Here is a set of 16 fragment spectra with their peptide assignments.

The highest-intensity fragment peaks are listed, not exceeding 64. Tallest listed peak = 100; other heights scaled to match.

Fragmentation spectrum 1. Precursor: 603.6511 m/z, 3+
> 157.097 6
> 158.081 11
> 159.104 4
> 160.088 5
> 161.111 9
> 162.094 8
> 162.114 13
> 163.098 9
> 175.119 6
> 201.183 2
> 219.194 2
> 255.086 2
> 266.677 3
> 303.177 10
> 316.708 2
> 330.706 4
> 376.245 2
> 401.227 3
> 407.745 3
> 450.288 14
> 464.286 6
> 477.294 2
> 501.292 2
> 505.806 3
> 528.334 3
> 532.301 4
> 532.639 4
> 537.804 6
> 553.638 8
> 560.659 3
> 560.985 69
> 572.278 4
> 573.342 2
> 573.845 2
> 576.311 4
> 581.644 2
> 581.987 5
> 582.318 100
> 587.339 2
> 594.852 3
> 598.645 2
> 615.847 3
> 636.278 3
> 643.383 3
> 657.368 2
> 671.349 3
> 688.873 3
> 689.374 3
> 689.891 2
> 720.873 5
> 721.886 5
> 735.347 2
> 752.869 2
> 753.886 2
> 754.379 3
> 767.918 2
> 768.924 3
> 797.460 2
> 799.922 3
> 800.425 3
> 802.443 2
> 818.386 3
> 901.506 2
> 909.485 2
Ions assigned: p-CH4SO³⁺ at 582.318, y2 at 303.177, y1 at 175.119, b6²⁺ at 464.286, b7²⁺ at 537.804, b3²⁺ at 330.706, y5-CH4SO at 572.278, b3-NH3 at 643.383, b2²⁺ at 266.677, y6-CH4SO at 671.349, y7-CH4SO at 818.386, b10²⁺ at 689.374, b5²⁺ at 407.745, y5 at 636.278, b9²⁺ at 615.847, b5-NH3 at 797.460, b11²⁺ at 753.886, b1 at 376.245, y6 at 735.347, b8²⁺ at 587.339
Candidates, best first: {"(+304.21)-ARQPGIM(+15.99)VGM(+15.99)EQR": "90%"}
Precursor error: -1.4 ppm | Explained intensity: 41% | Precursor neutral mass: 1807.931 Da

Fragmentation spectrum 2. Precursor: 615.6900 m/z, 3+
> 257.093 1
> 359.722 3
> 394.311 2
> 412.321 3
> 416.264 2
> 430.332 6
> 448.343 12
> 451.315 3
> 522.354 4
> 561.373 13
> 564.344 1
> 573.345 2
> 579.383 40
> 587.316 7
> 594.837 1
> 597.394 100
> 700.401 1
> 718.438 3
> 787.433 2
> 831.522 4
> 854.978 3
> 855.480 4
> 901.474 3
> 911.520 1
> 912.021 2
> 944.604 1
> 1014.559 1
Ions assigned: y5 at 587.316, b5 at 831.522, b4 at 718.438, y8 at 901.474, y7 at 787.433, y6 at 700.401, b6 at 944.604, y9 at 1014.559
Candidates, best first: {"(+304.21)-QTIALLNSLPDSIR": "90%"}
Precursor error: -10.4 ppm | Explained intensity: 10% | Precursor neutral mass: 1844.048 Da

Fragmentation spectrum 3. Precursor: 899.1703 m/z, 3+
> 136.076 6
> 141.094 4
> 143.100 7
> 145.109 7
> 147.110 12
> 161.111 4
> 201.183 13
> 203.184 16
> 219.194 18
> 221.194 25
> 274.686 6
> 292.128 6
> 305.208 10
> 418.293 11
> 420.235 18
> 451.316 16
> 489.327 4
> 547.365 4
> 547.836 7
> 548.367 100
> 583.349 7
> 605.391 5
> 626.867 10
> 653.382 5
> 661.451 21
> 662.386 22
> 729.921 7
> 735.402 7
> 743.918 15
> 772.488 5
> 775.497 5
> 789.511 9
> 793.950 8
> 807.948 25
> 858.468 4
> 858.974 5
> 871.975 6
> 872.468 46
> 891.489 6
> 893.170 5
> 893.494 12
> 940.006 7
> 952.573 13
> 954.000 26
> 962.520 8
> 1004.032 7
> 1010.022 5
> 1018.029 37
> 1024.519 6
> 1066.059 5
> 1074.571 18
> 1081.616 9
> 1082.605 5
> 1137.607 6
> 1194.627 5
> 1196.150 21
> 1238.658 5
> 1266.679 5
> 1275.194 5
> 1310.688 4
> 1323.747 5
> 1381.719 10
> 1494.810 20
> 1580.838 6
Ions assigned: y2 at 548.367, b10²⁺ at 872.468, b12²⁺ at 1018.029, b11²⁺ at 954.000, b9²⁺ at 807.948, b7²⁺ at 662.386, y3 at 661.451, b13²⁺ at 1074.571, b1 at 420.235, y1 at 451.316, b8²⁺ at 743.918, y5 at 952.573, p-NH3³⁺ at 893.494, b6²⁺ at 626.867, y4 at 789.511, y6 at 1081.616, b5²⁺ at 583.349, b8-NH3²⁺ at 735.402, b4²⁺ at 547.836, y2²⁺ at 274.686, immonium Y at 136.076, int. YQ at 292.128, p-H2O³⁺ at 893.170, y4-NH3 at 772.488, b7-H2O²⁺ at 653.382, b13-NH3²⁺ at 1066.059
Candidates, best first: {"(+304.21)-DIK(+304.21)EASAYQEYQLPK(+304.21)": "99%"}
Precursor error: -3.9 ppm | Explained intensity: 59% | Precursor neutral mass: 2694.489 Da

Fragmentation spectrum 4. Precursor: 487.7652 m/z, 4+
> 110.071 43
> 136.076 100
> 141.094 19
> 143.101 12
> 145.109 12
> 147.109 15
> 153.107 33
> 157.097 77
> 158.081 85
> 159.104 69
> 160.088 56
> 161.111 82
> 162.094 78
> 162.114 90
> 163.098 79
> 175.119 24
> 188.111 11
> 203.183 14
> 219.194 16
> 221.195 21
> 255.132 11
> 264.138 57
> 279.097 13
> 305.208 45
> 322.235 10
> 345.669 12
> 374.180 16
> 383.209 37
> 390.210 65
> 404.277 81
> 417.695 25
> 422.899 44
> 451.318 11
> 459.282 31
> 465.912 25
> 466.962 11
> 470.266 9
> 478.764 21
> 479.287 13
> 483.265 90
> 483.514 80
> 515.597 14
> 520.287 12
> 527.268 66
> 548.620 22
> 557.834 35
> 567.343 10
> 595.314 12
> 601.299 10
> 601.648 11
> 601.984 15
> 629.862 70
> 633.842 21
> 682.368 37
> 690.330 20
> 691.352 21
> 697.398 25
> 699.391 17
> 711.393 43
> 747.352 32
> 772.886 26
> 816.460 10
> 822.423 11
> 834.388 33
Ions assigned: immonium Y at 136.076, p-H2O⁴⁺ at 483.265, b1 at 404.277, p-NH3⁴⁺ at 483.514, b6²⁺ at 629.862, y4 at 527.268, y3 at 390.210, y4²⁺ at 264.138, y8³⁺ at 422.899, immonium H at 110.071, b7²⁺ at 711.393, b3 at 682.368, b4²⁺ at 557.834, y7 at 834.388, y6 at 747.352, y10²⁺ at 772.886, y7²⁺ at 417.695, y1 at 175.119, y8²⁺ at 633.842, y9²⁺ at 691.352, y5 at 690.330, y6²⁺ at 374.180, y10³⁺ at 515.597, int. YD at 279.097, y5²⁺ at 345.669, b8³⁺ at 520.287, y4-H2O²⁺ at 255.132, b2 at 567.343
Candidates, best first: {"(+304.21)-VYDK(+304.21)SGYHTNR": "99%"}
Precursor error: -5.5 ppm | Explained intensity: 50% | Precursor neutral mass: 1947.032 Da

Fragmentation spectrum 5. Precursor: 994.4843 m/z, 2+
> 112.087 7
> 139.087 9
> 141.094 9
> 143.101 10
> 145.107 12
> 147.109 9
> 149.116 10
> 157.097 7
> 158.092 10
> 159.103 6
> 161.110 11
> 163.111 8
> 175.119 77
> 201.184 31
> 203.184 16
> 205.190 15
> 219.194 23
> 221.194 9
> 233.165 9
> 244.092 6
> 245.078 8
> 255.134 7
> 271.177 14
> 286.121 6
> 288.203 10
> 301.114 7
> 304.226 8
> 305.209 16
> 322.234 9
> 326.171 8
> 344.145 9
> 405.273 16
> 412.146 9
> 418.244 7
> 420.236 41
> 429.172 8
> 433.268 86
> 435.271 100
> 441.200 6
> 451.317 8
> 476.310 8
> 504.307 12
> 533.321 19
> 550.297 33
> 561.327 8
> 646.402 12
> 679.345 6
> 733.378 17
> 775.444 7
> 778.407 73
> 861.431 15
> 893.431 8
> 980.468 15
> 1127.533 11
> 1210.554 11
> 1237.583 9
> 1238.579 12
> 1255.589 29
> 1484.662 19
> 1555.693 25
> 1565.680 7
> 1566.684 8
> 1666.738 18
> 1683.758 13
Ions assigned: y3 at 435.271, b1 at 433.268, y1 at 175.119, y6 at 778.407, y4 at 550.297, y10 at 1255.589, y14 at 1555.693, y13 at 1484.662, b5 at 733.378, a1 at 405.273, intact tag at 305.209, y8 at 980.468, b6 at 861.431, y2-NH3 at 271.177, b13-NH3 at 1683.758, y10-NH3 at 1238.579, b2 at 504.307, b9 at 1210.554, y9 at 1127.533, y1-NH3 at 158.092, y2 at 288.203, int. DVE at 344.145, y10-H2O at 1237.583, a2 at 476.310, y7 at 893.431, b3 at 561.327, int. ED at 245.078, y3-NH3 at 418.244, int. GDQ at 301.114, immonium R-NH3 at 112.087, y5 at 679.345, int. DQ at 244.092
Candidates, best first: {"(+304.21)-QAGGDQFSDVEDFLR": "99%"}
Precursor error: -2.5 ppm | Explained intensity: 65% | Precursor neutral mass: 1986.954 Da

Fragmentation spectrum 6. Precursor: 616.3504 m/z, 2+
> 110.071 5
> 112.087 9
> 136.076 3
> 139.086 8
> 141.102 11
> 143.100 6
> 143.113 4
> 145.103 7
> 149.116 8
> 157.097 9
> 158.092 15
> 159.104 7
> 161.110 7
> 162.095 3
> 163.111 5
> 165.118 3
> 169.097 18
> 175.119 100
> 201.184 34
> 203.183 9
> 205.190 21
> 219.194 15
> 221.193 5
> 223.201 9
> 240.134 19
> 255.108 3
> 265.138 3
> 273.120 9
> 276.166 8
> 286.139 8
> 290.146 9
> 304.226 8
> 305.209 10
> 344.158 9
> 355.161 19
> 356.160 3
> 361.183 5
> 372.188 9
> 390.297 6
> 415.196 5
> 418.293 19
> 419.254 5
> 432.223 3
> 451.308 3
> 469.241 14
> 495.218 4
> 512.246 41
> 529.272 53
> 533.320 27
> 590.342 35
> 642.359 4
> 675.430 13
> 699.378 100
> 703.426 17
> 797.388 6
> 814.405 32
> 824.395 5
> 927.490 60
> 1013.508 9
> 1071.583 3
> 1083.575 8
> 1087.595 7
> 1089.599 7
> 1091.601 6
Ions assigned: y1 at 175.119, y7 at 699.378, y5 at 529.272, y5-NH3 at 512.246, b3 at 590.342, y8 at 814.405, b2 at 533.320, int. PAA at 240.134, b1 at 418.293, int. PAAD at 355.161, int. PA at 169.097, b4 at 703.426, y1-NH3 at 158.092, a4 at 675.430, int. PA-CO at 141.102, y2-NH3 at 273.120, y2 at 290.146, immonium R-NH3 at 112.087, y3-NH3 at 344.158, int. DGI at 286.139, a1 at 390.297, y8-NH3 at 797.388, y4-NH3 at 415.196, y3 at 361.183, y6 at 642.359, y4 at 432.223, y5²⁺ at 265.138
Candidates, best first: {"(+304.21)-LDGIPAADR": "99%"}
Precursor error: -1.0 ppm | Explained intensity: 64% | Precursor neutral mass: 1230.686 Da

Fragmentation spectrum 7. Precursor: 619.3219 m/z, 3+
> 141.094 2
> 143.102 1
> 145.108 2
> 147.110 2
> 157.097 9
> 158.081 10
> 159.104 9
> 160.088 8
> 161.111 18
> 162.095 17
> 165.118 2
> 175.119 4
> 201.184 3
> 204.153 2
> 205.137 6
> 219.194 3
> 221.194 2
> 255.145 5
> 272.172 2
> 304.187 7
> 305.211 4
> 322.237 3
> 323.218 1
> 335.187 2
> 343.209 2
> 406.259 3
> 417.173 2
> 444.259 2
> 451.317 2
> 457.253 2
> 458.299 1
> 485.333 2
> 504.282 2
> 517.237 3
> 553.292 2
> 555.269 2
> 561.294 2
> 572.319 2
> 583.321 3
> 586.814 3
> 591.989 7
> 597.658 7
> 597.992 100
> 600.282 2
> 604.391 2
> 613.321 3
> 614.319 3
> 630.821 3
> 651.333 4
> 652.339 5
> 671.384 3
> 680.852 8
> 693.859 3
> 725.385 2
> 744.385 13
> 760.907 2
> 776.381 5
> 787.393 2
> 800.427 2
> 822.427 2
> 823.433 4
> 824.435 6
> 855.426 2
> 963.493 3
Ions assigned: p-CH4SO³⁺ at 597.992, y2-NH3 at 255.145, y11²⁺ at 652.339, intact tag at 305.211, y1 at 175.119, y6 at 671.384, b1 at 406.259, p-H2O³⁺ at 613.321, y8 at 963.493, y5 at 572.319, y4 at 444.259, y7 at 800.427, y2 at 272.172, y3 at 343.209, b2 at 553.292
Candidates, best first: {"(+304.21)-TM(+15.99)PSRYEVQTAPR": "90%"}
Precursor error: -6.8 ppm | Explained intensity: 41% | Precursor neutral mass: 1854.944 Da

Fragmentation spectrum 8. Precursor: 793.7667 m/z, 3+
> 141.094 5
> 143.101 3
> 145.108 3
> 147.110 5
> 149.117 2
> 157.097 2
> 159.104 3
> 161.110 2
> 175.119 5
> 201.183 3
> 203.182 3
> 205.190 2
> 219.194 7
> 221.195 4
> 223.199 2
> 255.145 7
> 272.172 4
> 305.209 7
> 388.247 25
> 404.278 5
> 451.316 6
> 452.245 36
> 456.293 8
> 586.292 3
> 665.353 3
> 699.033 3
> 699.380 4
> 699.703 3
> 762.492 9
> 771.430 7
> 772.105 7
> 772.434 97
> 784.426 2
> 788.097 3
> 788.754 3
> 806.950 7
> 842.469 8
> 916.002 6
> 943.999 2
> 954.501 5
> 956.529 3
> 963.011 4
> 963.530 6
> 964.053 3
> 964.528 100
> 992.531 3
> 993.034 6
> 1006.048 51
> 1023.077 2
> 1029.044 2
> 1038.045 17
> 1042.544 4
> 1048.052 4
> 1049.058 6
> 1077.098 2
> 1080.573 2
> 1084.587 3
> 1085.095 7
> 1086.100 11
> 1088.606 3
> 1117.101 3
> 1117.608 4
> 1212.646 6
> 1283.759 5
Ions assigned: y18²⁺ at 964.528, p-CH4SO³⁺ at 772.434, b1 at 452.245, y16²⁺ at 842.469, y4 at 456.293, y15²⁺ at 806.950, y2-NH3 at 255.145, y14²⁺ at 771.430, y17²⁺ at 916.002, y11-NH3 at 1212.646, y1 at 175.119, y2 at 272.172, y6 at 699.380, y9-NH3 at 1042.544, p-NH3³⁺ at 788.097
Candidates, best first: {"(+304.21)-M(+15.99)PFAAAQIGLGFRNEIAPR": "99%"}
Precursor error: -2.2 ppm | Explained intensity: 52% | Precursor neutral mass: 2378.278 Da

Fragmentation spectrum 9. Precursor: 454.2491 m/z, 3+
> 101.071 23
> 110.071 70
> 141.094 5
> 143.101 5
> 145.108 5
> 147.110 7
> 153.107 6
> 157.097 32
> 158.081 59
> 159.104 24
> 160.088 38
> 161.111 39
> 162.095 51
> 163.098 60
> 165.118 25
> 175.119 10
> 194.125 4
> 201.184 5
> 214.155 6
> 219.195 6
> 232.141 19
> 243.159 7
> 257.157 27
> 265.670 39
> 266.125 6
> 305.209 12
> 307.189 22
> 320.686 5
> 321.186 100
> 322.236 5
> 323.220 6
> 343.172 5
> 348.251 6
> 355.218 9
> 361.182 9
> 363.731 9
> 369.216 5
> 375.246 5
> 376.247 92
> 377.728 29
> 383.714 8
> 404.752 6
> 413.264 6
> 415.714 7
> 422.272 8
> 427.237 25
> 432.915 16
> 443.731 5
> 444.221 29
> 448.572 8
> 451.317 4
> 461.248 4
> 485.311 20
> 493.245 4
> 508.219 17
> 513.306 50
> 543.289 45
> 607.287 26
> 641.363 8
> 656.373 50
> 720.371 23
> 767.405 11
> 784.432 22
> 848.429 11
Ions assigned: b3²⁺ at 321.186, b1 at 376.247, immonium H at 110.071, b2 at 513.306, y6-CH4SO at 656.373, y5-CH4SO at 543.289, y4-CH4SO at 444.221, b4²⁺ at 377.728, b2²⁺ at 257.157, y5 at 607.287, immonium Q at 101.071, y6 at 720.371, y7-CH4SO at 784.432, a2 at 485.311, y2 at 232.141, y4 at 508.219, p-CH4SO³⁺ at 432.915, intact tag at 305.209, y7 at 848.429, y1 at 175.119, y3 at 361.182, p-NH3³⁺ at 448.572, b3 at 641.363, y7-H2O²⁺ at 415.714, a1 at 348.251, int. HQ at 266.125, y3-H2O at 343.172, b4-NH3²⁺ at 369.216, y8-CH4SO²⁺ at 461.248, y8²⁺ at 493.245
Candidates, best first: {"(+304.21)-AHQLVM(+15.99)EGR": "99%"}
Precursor error: +1.4 ppm | Explained intensity: 58% | Precursor neutral mass: 1359.725 Da

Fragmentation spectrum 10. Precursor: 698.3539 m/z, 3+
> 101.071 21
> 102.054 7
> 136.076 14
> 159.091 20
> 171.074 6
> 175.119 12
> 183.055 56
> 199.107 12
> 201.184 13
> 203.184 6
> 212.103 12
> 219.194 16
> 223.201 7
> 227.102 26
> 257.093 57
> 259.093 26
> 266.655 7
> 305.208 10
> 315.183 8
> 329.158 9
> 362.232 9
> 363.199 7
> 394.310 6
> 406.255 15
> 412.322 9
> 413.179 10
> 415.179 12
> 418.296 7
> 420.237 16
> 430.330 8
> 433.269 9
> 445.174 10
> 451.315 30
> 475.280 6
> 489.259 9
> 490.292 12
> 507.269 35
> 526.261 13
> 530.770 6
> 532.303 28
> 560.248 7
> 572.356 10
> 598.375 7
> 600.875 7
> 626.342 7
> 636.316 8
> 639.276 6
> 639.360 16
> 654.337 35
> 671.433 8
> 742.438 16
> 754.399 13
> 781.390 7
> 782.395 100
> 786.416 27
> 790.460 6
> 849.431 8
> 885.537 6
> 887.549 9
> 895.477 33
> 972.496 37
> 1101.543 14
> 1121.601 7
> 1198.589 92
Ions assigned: b4 at 782.395, y9 at 1198.589, y7 at 972.496, b2 at 507.269, b3 at 654.337, b5 at 895.477, y6 at 786.416, int. PE at 227.102, immonium Q at 101.071, immonium W at 159.091, b1 at 420.237, immonium Y at 136.076, y8 at 1101.543, y4 at 526.261, a4 at 754.399, int. PE-CO at 199.107, y1 at 175.119, int. PEW at 413.179, b2-H2O at 489.259, a3 at 626.342, y3 at 363.199, immonium E at 102.054, int. PEWF at 560.248
Candidates, best first: {"(+304.21)-DSFQIPEWFLYTSR": "99%"}
Precursor error: -8.3 ppm | Explained intensity: 52% | Precursor neutral mass: 2092.040 Da

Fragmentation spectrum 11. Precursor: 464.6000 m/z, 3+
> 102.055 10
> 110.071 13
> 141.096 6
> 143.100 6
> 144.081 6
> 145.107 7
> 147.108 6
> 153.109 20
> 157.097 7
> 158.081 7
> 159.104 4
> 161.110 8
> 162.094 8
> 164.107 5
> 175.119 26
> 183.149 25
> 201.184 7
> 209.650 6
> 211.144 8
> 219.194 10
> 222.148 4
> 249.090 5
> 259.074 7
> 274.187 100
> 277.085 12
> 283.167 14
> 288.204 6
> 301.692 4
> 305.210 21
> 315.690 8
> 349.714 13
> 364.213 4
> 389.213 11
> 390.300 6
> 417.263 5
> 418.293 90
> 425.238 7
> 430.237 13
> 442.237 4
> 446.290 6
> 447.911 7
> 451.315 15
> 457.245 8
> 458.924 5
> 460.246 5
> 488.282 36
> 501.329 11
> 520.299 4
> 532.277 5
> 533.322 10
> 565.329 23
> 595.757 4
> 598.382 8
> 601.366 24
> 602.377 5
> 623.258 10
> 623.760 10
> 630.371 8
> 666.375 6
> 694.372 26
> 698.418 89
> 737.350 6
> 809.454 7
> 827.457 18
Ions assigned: y2 at 274.187, b1 at 418.293, y6 at 698.418, y4 at 488.282, b3 at 694.372, y1 at 175.119, int. PI-CO at 183.149, y5 at 601.366, b2 at 565.329, intact tag at 305.210, y7 at 827.457, y6²⁺ at 349.714, int. M(+15.99)E at 277.085, y3 at 389.213, b2-CH4SO at 501.329, immonium E at 102.055, int. PI at 211.144, b3-CH4SO at 630.371, y7-H2O at 809.454, int. PIVD at 425.238, int. M(+15.99)E-H2O at 259.074, a3 at 666.375, a1 at 390.300, p-NH3³⁺ at 458.924, int. M(+15.99)E-CO at 249.090
Candidates, best first: {"(+304.21)-IM(+15.99)EPIVDVR": "99%"}
Precursor error: -1.1 ppm | Explained intensity: 67% | Precursor neutral mass: 1390.778 Da

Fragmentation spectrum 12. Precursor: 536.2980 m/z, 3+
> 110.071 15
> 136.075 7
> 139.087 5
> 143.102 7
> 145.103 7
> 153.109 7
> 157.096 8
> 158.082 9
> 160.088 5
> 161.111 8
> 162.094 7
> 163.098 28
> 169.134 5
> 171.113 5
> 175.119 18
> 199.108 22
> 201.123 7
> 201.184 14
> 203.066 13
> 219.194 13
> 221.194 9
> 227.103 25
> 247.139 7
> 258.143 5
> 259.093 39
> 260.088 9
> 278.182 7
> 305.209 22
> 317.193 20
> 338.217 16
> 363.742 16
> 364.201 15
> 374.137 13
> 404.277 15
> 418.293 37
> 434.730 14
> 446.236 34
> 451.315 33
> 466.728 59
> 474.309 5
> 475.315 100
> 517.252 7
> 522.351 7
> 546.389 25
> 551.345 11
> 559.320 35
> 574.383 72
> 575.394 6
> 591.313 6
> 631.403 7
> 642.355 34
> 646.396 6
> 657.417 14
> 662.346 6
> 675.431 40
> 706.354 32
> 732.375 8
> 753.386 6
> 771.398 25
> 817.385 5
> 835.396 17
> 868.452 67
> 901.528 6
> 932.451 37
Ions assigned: b2 at 475.315, b3 at 574.383, y8-CH4SO at 868.452, y8²⁺ at 466.728, b4 at 675.431, b1 at 418.293, y8 at 932.451, y5 at 559.320, y4 at 446.236, y6-CH4SO at 642.355, y6 at 706.354, a3 at 546.389, y7-CH4SO at 771.398, int. PE at 227.103, int. TP at 199.108, y3 at 317.193, y1 at 175.119, y7 at 835.396, b4-H2O at 657.417, y8-CH4SO²⁺ at 434.730, int. PEM(+15.99) at 374.137, int. GV at 157.096, y9²⁺ at 517.252, int. VT at 201.123, b6 at 901.528, y7-H2O at 817.385, int. GVT at 258.143, int. TP-CO at 171.113
Candidates, best first: {"(+304.21)-LGVTPEM(+15.99)LEAAR": "99%"}
Precursor error: +1.2 ppm | Explained intensity: 66% | Precursor neutral mass: 1605.872 Da

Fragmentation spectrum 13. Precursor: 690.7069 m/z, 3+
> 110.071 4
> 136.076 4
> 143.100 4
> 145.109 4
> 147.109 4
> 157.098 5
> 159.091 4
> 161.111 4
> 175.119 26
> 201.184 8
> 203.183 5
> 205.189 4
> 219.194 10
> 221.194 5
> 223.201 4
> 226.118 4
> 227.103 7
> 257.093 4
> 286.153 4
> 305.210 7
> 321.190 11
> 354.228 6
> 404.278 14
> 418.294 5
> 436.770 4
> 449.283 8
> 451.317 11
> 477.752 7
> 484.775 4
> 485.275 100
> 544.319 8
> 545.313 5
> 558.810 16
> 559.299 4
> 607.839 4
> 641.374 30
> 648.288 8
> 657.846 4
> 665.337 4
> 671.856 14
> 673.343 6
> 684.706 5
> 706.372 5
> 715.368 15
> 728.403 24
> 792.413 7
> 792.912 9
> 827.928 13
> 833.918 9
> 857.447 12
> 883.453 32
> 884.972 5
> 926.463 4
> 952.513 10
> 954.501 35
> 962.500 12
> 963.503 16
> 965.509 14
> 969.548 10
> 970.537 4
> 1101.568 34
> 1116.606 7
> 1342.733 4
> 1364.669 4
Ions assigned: b5²⁺ at 485.275, y9 at 954.501, y10 at 1101.568, y6 at 641.374, y1 at 175.119, y7 at 728.403, b6²⁺ at 558.810, b9²⁺ at 715.368, b1 at 404.278, b8²⁺ at 671.856, b12²⁺ at 827.928, y8 at 857.447, y6²⁺ at 321.190, b5-NH3 at 952.513, b5 at 969.548, b11²⁺+i at 792.912, y14²⁺ at 833.918, y5 at 544.319, intact tag at 305.210, b11²⁺ at 792.413, y9²⁺ at 477.752, int. PE at 227.103, b6 at 1116.606, b3²⁺ at 354.228, b9-H2O²⁺ at 706.372, p-H2O³⁺ at 684.706, int. PGA at 226.118, y2-NH3 at 286.153
Candidates, best first: {"(+304.21)-VFRFDFPESPGALQR": "99%"}
Precursor error: -0.6 ppm | Explained intensity: 66% | Precursor neutral mass: 2069.099 Da

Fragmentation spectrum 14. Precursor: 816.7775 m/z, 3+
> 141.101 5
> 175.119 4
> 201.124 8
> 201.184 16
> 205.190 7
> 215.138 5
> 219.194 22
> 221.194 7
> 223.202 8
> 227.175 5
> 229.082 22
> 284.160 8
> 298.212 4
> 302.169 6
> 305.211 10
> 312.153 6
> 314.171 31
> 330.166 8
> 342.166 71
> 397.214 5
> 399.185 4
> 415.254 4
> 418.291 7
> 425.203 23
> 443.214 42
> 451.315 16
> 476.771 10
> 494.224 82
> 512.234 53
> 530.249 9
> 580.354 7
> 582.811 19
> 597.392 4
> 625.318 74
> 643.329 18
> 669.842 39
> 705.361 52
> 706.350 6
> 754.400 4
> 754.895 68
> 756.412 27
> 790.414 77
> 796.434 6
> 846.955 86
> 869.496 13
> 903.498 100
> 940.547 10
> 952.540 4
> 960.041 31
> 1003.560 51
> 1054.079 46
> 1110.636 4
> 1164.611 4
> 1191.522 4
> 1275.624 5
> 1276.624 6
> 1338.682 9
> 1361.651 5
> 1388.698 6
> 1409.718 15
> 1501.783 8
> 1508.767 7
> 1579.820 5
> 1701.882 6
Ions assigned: y14²⁺ at 903.498, y13²⁺ at 846.955, y12²⁺ at 790.414, b6-H2O at 625.318, b3 at 342.166, y11²⁺ at 754.895, b5-H2O at 512.234, y10²⁺ at 705.361, y16²⁺ at 1003.560, y17²⁺ at 1054.079, b4 at 443.214, y9²⁺ at 669.842, a3 at 314.171, y15²⁺ at 960.041, b7 at 756.412, b4-H2O at 425.203, b2 at 229.082, y7²⁺ at 582.811, b6 at 643.329, y1 at 451.315, y10 at 1409.718, b8 at 869.496, intact tag at 305.211, y5²⁺ at 476.771, b5 at 530.249, y9 at 1338.682, int. DLT at 330.166, int. LTS-H2O at 284.160, int. SI at 201.124, y2 at 580.354, int. LTS at 302.169, y4 at 796.434, int. DLT-H2O at 312.153, int. IL at 227.175, y12 at 1579.820, int. LT at 215.138, b11 at 1110.636, y5 at 952.540, int. LLA at 298.212, int. LTSI at 415.254, y7 at 1164.611
Candidates, best first: {"(+42.01)-ADLTSILLAVASSPDRSEEK(+304.21)": "99%"}
Precursor error: +1.8 ppm | Explained intensity: 82% | Precursor neutral mass: 2447.311 Da

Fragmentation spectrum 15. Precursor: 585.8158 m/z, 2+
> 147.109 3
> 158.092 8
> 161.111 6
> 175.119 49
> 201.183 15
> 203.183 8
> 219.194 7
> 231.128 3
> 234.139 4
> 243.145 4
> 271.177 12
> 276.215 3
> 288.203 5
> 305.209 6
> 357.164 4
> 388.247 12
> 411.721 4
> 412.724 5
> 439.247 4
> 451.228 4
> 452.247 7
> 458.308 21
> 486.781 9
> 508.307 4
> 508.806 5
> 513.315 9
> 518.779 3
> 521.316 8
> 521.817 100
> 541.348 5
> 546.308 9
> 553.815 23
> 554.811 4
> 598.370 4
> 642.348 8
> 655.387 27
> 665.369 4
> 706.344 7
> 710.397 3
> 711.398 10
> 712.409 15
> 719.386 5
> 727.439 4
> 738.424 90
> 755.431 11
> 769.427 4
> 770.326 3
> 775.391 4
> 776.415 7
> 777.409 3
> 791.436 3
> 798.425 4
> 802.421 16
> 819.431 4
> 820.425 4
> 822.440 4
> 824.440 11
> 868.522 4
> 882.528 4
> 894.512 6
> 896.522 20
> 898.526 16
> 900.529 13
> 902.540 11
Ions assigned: y1 at 175.119, y7-CH4SO at 655.387, p-CH4SO²⁺ at 553.815, y4 at 458.308, y2-NH3 at 271.177, y1-NH3 at 158.092, b5-CH4SO at 706.344, b1 at 452.247, y7 at 719.386, y2 at 288.203, y5-CH4SO at 541.348, y6-CH4SO at 598.370, b6-CH4SO at 819.431
Candidates, best first: {"(+304.21)-M(+15.99)GGM(+15.99)GLIR": "99%"}
Precursor error: -2.8 ppm | Explained intensity: 25% | Precursor neutral mass: 1169.617 Da

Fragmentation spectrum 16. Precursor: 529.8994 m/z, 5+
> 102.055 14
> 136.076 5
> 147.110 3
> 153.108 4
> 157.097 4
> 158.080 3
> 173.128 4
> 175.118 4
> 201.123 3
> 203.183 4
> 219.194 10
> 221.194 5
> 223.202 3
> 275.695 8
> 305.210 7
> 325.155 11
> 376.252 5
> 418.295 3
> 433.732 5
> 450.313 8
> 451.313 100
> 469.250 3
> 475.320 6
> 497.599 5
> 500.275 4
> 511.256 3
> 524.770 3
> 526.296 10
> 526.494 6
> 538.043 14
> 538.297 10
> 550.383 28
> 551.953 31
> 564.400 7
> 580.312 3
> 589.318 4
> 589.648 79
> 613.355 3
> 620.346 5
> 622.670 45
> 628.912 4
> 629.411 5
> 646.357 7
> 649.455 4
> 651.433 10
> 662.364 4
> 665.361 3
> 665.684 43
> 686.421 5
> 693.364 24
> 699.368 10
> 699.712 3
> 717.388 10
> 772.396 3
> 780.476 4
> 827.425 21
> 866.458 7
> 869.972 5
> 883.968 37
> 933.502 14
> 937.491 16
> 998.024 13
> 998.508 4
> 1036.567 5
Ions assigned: y1 at 451.313, b12³⁺ at 589.648, b13³⁺ at 622.670, b14³⁺ at 665.684, b12²⁺ at 883.968, b11³⁺ at 551.953, y2 at 550.383, b11²⁺ at 827.425, b13²⁺ at 933.502, immonium E at 102.055, b14²⁺ at 998.024, p-H2O⁵⁺ at 526.296, y3 at 651.433, b15³⁺ at 699.368, y2²⁺ at 275.695, intact tag at 305.210, p-NH3⁵⁺ at 526.494, immonium Y at 136.076, b10³⁺ at 497.599, int. VT-CO at 173.128, y4 at 780.476, int. VT at 201.123
Candidates, best first: {"(+304.21)-RIDESDRNVTYLVETVK(+304.21)": "90%"}
Precursor error: -1.5 ppm | Explained intensity: 67% | Precursor neutral mass: 2644.461 Da

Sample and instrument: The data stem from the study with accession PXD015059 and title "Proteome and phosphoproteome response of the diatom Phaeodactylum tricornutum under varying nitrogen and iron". The sample was sourced from Phaeodactylum tricornutum. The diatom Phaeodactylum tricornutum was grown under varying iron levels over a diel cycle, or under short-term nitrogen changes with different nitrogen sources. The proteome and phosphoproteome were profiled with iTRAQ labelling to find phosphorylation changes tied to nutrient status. Digestion was done with trypsin. Instrument = LTQ Orbitrap Velos.